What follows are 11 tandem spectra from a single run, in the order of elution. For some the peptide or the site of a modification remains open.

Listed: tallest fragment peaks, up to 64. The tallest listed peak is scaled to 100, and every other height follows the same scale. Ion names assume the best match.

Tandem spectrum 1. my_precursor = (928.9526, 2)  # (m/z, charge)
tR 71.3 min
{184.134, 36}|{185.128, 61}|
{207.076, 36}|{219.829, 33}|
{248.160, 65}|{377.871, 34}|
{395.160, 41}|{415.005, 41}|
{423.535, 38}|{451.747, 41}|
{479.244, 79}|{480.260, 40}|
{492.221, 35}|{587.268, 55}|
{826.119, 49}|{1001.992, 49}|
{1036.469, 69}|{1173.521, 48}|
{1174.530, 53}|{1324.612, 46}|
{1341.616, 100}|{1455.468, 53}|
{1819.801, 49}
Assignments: [(248.160, "y2 +TK"), (479.244, "y5 +SGS"), (1036.469, "y10"), (1173.521, "y11 +H"), (587.268, "y11++"), (1341.616, "y13 +PA"), (185.128, "b2 +AL"), (492.221, "int PAHDA"), (1174.530, "y11 isotope")]
Candidate sequences:
1. ALAGTTPAHDAANWSGSTK selected as M+1: 0.90
Formula: C79H122N24O28

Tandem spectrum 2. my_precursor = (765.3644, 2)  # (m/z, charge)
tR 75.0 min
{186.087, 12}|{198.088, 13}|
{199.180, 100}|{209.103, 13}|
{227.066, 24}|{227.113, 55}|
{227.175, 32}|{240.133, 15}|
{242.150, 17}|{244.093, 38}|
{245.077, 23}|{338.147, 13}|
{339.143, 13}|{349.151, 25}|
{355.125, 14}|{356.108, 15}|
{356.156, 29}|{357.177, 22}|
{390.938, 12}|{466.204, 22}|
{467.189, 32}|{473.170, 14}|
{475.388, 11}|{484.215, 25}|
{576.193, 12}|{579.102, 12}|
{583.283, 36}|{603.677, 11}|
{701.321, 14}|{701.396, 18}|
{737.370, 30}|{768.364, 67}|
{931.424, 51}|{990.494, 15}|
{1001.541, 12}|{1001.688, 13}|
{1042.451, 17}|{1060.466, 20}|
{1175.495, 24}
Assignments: [(227.113, "y2 +AH"), (356.156, "y3 +E"), (484.215, "y4 +Q"), (583.283, "y5 +V"), (768.364, "y7 +GQ"), (931.424, "y8 +Y"), (1060.466, "y9 +E"), (1175.495, "y10 +D"), (227.175, "b2 +LL"), (209.103, "y2-H2O"), (338.147, "y3-H2O"), (466.204, "y4-H2O"), (467.189, "y4-NH3"), (1042.451, "y9-H2O"), (199.180, "a2"), (186.087, "int GQ"), (227.066, "int DE-H2O"), (242.150, "int LQ"), (244.093, "int QD"), (245.077, "int DE"), (349.151, "int YGQ"), (357.177, "int LQD")]
Candidate sequences:
1. LLQDEYGQVQEAH: 0.99
Formula: C66H100N18O24; Error: -1.0 ppm

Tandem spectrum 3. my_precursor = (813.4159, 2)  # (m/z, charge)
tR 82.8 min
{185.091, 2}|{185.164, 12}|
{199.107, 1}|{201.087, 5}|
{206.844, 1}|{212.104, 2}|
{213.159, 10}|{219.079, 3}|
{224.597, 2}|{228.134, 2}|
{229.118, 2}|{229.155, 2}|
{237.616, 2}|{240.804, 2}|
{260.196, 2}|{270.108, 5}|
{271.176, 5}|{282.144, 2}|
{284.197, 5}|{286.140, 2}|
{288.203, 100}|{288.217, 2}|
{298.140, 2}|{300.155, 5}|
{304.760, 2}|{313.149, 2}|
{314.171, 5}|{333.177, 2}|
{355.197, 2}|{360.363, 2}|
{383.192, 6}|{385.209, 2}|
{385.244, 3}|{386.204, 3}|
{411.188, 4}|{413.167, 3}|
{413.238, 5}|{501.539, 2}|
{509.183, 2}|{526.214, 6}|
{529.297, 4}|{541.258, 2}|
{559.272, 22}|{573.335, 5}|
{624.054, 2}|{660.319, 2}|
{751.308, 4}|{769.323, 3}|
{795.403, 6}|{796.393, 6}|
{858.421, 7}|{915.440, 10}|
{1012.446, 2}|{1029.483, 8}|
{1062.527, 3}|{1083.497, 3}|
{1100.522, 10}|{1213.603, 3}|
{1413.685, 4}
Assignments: [(333.177, "y3 +ADK"), (559.272, "y5 +PE"), (660.319, "y6 +T"), (858.421, "y8 +PT"), (915.440, "y9 +G"), (1029.483, "y10 +N"), (1100.522, "y11 +A"), (1213.603, "y12 +L"), (1413.685, "y14 +AE"), (213.159, "b2 +IV"), (284.197, "b3 +A"), (413.238, "b4 +E"), (541.258, "y5-H2O"), (1083.497, "y11-NH3"), (185.164, "a2"), (385.244, "a4"), (282.144, "int VAE-H2O"), (298.140, "int PEA"), (300.155, "int VAE"), (314.171, "int AEL"), (385.209, "int AELA"), (413.167, "int PEAD")]
Candidate sequences:
1. IVAELANGPTTPEADK: 0.90
Formula: C70H116N18O26; Error: -8.3 ppm

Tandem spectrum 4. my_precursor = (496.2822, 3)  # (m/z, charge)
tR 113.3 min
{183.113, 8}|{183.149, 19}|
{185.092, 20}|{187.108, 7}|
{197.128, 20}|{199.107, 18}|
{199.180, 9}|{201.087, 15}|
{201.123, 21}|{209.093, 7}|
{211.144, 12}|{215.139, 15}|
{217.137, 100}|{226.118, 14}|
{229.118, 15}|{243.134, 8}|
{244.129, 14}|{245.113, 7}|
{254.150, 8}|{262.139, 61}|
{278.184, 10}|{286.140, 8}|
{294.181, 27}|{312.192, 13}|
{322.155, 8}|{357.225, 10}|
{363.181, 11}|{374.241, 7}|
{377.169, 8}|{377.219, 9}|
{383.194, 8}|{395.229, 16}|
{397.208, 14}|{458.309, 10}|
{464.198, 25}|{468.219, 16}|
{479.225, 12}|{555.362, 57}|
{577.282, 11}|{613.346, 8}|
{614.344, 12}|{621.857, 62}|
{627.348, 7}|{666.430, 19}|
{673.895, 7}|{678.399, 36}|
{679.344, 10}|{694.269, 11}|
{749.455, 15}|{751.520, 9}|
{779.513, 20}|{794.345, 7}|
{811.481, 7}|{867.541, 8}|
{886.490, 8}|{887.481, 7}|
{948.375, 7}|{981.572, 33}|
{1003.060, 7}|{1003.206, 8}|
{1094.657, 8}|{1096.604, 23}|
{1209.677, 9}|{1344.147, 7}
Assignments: [(262.139, "y2 +DK"), (377.169, "y3 +D"), (464.198, "y4 +S"), (577.282, "y5 +I"), (886.490, "y8 +PIV"), (621.857, "y11++ +TVR"), (678.399, "y12++ +L"), (811.481, "b7"), (613.346, "b11++"), (244.129, "y2-H2O"), (245.113, "y2-NH3"), (217.137, "a2"), (357.225, "int TVR")]
Candidate sequences:
1. MLTVRPIVISDDK: 0.99
Formula: C65H115N17O20S; Error: +1.5 ppm

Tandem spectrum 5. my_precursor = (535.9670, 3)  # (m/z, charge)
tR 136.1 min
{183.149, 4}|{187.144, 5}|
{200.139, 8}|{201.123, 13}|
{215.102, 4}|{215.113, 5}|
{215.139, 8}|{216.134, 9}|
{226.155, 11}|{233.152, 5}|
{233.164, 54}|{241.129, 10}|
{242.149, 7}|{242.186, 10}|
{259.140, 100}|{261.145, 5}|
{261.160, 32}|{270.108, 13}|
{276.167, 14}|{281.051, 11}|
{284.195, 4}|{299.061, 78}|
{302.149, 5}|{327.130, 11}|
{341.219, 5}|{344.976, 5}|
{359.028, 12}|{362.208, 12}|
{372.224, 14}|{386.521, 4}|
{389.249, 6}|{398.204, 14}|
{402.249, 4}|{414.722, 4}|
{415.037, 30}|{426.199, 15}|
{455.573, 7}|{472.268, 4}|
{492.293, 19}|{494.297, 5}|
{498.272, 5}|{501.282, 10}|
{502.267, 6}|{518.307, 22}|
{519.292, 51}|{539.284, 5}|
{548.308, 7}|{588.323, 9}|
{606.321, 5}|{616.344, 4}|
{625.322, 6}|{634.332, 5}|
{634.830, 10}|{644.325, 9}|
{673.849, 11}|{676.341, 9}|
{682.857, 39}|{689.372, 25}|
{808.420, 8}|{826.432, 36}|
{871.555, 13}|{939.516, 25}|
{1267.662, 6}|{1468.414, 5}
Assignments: [(402.249, "y3 +LNR"), (588.323, "y4 +W"), (689.372, "y5 +T"), (826.432, "y6 +H"), (939.516, "y7 +I"), (548.308, "y9++ +GV"), (1267.662, "y11 +GD"), (634.332, "y11++"), (682.857, "y12++ +P"), (455.573, "y12+++"), (498.272, "y13+++ +K"), (242.186, "b2 +LK"), (808.420, "y6-H2O"), (625.322, "y11-H2O++"), (673.849, "y12-H2O++"), (270.108, "int PGD"), (327.130, "int PGDG"), (398.204, "int KPGD"), (426.199, "int PGDGV"), (539.284, "int PGDGVI")]
Candidate sequences:
1. LKPGDGVIHTWLNR: 0.99
Formula: C73H116N22O19; Error: +0.3 ppm

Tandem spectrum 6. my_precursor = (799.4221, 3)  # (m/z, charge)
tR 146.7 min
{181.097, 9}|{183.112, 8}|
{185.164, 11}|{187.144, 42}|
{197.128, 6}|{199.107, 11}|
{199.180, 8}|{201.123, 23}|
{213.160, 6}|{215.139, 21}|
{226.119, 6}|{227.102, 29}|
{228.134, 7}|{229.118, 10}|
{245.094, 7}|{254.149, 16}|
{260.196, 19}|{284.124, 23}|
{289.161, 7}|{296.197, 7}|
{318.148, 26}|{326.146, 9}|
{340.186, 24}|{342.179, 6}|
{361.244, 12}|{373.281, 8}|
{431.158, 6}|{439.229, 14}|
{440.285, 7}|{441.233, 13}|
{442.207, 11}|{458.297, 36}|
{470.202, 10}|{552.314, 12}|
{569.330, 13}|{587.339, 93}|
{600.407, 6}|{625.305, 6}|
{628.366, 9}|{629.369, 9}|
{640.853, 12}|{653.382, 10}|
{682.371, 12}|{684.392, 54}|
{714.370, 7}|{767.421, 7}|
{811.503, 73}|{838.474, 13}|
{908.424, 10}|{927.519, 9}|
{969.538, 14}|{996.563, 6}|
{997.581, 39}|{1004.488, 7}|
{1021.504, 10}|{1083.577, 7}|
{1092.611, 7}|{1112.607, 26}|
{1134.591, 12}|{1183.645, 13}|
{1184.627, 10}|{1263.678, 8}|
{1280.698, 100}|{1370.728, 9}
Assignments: [(260.196, "y2 +LK"), (361.244, "y3 +T"), (458.297, "y4 +P"), (587.339, "y5 +E"), (684.392, "y6 +P"), (927.519, "y9 +SGV"), (215.139, "b2 +TL"), (440.285, "y4-H2O"), (569.330, "y5-H2O"), (197.128, "b2-H2O"), (187.144, "a2"), (254.149, "int GVP"), (342.179, "int LNN"), (441.233, "int EPTL")]
Candidate sequences:
1. TLLNNLKEYYDTSGVPEPTLK selected as M+1: 0.85
Formula: C108H171N25O36

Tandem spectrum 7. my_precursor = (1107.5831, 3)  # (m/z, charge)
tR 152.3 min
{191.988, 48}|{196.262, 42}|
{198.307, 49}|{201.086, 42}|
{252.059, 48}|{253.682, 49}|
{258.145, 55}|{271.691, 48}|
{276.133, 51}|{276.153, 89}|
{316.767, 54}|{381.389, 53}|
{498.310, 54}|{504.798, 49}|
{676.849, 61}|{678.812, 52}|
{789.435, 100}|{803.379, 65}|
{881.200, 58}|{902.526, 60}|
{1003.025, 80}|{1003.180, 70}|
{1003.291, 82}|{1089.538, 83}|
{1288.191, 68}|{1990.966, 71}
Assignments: [(276.153, "y2 +EK"), (789.435, "y7"), (902.526, "y8 +L"), (1990.966, "y18"), (258.145, "b2 +KE")]
Candidate sequences:
1. KELTSNVTIITKEEINESSANDLSELLAEK selected as M+2: 0.55

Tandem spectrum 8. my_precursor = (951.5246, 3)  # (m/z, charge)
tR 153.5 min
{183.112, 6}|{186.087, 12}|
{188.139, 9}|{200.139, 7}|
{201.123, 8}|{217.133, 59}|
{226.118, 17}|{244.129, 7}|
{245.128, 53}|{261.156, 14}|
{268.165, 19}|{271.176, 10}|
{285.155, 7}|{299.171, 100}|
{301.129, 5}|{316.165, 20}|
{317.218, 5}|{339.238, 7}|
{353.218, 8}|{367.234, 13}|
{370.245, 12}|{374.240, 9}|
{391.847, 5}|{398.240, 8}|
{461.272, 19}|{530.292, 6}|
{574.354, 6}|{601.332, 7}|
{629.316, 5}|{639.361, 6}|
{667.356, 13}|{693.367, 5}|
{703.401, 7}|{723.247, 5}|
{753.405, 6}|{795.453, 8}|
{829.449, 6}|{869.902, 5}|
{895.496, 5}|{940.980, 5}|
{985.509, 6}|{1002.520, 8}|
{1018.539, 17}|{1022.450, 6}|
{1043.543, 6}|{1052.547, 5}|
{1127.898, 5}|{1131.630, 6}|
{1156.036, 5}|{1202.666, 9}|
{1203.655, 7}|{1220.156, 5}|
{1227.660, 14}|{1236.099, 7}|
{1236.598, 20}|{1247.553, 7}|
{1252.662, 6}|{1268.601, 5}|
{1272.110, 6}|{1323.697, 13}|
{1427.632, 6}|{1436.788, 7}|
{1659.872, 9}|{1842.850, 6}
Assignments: [(261.156, "y2 +NK"), (374.240, "y3 +L"), (461.272, "y4 +S"), (574.354, "y5 +I"), (703.401, "y6 +E"), (1018.539, "y9 +SVE"), (1131.630, "y10 +I"), (1202.666, "y11 +A"), (1659.872, "y16"), (1227.660, "y23++"), (299.171, "b3 +LGQ"), (398.240, "b4 +V"), (244.129, "y2-NH3"), (271.176, "a3"), (370.245, "a4"), (268.165, "int VPA"), (285.155, "int GQV"), (367.234, "int VPAV"), (667.356, "int PAVVYH")]
Candidate sequences:
1. LGQVPAVVYHKGEATVAISVEEISLNK selected as M+1: 0.90
Formula: C128H211N33O40

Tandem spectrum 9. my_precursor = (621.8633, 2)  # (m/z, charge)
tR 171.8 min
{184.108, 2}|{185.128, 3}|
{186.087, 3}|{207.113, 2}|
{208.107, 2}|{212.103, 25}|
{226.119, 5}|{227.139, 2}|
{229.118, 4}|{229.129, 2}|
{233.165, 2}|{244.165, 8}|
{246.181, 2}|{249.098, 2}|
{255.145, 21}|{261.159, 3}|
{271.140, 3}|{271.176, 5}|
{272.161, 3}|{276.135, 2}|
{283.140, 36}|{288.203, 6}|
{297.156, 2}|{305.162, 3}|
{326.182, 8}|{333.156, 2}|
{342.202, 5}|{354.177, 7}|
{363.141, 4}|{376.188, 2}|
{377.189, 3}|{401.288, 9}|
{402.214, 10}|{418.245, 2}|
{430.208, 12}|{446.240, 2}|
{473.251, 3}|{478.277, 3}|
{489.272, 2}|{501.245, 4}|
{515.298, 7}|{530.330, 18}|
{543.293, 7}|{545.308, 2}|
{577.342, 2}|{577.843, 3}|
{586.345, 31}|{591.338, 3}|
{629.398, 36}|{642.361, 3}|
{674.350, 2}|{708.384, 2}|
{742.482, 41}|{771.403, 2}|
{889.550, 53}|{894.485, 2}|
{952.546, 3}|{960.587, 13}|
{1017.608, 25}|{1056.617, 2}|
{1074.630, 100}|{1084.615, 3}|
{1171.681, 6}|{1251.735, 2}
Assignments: [(288.203, "y2 +LR"), (401.288, "y3 +I"), (530.330, "y4 +E"), (629.398, "y5 +V"), (742.482, "y6 +L"), (889.550, "y7 +F"), (960.587, "y8 +A"), (1017.608, "y9 +G"), (1074.630, "y10 +G"), (1171.681, "y11 +P"), (586.345, "y11++"), (226.119, "b3 +APG"), (283.140, "b4 +G"), (354.177, "b5 +A"), (501.245, "b6 +F"), (271.176, "y2-NH3"), (1056.617, "y10-H2O"), (577.342, "y11-H2O++"), (208.107, "b3-H2O"), (255.145, "a4"), (326.182, "a5"), (473.251, "a6"), (186.087, "int GGA"), (212.103, "int PGG"), (229.118, "int VE"), (233.165, "int FL-CO"), (261.159, "int FL"), (276.135, "int GAF"), (333.156, "int GGAF"), (342.202, "int LVE"), (430.208, "int PGGAF"), (489.272, "int FLVE"), (543.293, "int PGGAFL")]
Candidate sequences:
1. APGGAFLVEILR: 0.99
Formula: C58H95N15O15; Error: -0.9 ppm

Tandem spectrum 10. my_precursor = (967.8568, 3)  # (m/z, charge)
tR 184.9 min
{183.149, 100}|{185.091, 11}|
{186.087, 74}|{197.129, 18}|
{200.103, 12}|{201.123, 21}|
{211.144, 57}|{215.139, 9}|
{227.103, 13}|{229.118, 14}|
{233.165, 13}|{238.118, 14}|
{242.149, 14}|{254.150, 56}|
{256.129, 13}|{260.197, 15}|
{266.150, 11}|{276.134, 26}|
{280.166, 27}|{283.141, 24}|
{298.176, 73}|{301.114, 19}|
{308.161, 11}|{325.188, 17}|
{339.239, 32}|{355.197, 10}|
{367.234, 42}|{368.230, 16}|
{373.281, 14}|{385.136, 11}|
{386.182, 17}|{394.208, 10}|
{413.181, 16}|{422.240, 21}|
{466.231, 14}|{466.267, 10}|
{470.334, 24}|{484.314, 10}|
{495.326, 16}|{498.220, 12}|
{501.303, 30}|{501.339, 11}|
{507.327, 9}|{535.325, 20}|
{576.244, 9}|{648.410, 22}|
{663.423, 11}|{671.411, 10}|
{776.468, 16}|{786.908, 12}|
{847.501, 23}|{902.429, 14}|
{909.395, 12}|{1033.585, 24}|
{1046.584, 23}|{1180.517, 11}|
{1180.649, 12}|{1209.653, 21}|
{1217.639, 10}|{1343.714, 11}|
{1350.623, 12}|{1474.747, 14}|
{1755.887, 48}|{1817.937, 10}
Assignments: [(260.197, "y2 +LK"), (373.281, "y3 +L"), (501.339, "y4 +Q"), (648.410, "y5 +F"), (776.468, "y6 +Q"), (847.501, "y7 +A"), (1033.585, "y8 +W"), (1180.649, "y9 +F"), (1343.714, "y10 +Y"), (1755.887, "y13 +PEW"), (1209.653, "y20++"), (186.087, "b2 +AN"), (283.141, "b3 +P"), (484.314, "y4-NH3"), (466.231, "b5-NH3"), (238.118, "int SPA-H2O"), (254.150, "int PVG"), (256.129, "int SPA"), (266.150, "int PAP"), (280.166, "int PLS-H2O"), (298.176, "int PLS"), (325.188, "int NPL"), (339.239, "int IKP"), (355.197, "int KPE"), (367.234, "int PVGI"), (386.182, "int WAQ"), (413.181, "int PEW"), (422.240, "int PAPVG"), (466.267, "int PLSPA"), (495.326, "int PVGIK"), (535.325, "int PAPVGI"), (576.244, "int PEWY"), (909.395, "int PEWYFW")]
Candidate sequences:
1. ANPLSPAPVGIKPEWYFWAQFQLLK selected as M+1: 0.99
Formula: C143H206N32O33

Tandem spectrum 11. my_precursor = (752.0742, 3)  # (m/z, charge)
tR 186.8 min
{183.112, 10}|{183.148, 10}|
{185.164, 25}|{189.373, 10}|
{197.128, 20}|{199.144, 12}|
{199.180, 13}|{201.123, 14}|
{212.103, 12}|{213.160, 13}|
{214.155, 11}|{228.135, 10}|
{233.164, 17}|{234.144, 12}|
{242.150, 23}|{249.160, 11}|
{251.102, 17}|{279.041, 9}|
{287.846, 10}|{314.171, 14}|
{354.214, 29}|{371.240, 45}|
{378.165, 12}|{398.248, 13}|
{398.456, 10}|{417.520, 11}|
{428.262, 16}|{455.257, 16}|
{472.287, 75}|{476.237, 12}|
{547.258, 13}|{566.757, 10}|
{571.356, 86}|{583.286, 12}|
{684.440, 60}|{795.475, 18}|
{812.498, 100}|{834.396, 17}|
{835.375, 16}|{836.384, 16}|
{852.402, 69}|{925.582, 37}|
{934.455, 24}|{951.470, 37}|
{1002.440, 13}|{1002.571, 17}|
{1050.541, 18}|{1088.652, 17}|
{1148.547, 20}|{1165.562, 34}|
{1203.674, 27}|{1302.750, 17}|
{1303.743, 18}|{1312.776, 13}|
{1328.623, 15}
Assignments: [(371.240, "y3 +PVR"), (472.287, "y4 +T"), (571.356, "y5 +V"), (684.440, "y6 +L"), (812.498, "y7 +Q"), (925.582, "y8 +L"), (1088.652, "y9 +Y"), (1203.674, "y10 +D"), (1302.750, "y11 +V"), (852.402, "b8"), (951.470, "b9 +V"), (476.237, "b9++"), (1050.541, "b10 +V"), (1165.562, "b11 +D"), (583.286, "b11++"), (1328.623, "b12 +Y"), (354.214, "y3-NH3"), (455.257, "y4-NH3"), (228.135, "y4-NH3++"), (795.475, "y7-NH3"), (547.258, "b5-H2O"), (834.396, "b8-H2O"), (835.375, "b8-NH3"), (1148.547, "b11-NH3"), (183.112, "int VT-H2O"), (185.164, "int LV-CO"), (197.128, "int PV"), (199.144, "int VV"), (201.123, "int VT"), (213.160, "int LV"), (214.155, "int LQ-CO"), (242.150, "int LQ"), (314.171, "int VVD"), (378.165, "int VDY"), (836.384, "b8-NH3 isotope"), (1303.743, "y11 isotope")]
Candidate sequences:
1. QEHGIGMVVVDYLQLVTPVR selected as M+1: 0.99
Formula: C101H165N27O29S

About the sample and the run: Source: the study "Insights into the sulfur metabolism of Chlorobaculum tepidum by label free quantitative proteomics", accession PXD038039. This sample is of Chlorobaculum tepidum TLS origin. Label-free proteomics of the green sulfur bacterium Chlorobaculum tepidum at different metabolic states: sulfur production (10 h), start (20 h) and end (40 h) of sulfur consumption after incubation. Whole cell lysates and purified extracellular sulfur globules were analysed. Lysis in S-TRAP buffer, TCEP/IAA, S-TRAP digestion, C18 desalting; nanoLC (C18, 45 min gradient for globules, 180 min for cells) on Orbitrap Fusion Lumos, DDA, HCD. Peptides were produced with trypsin as the protease. Frag. method: HCD.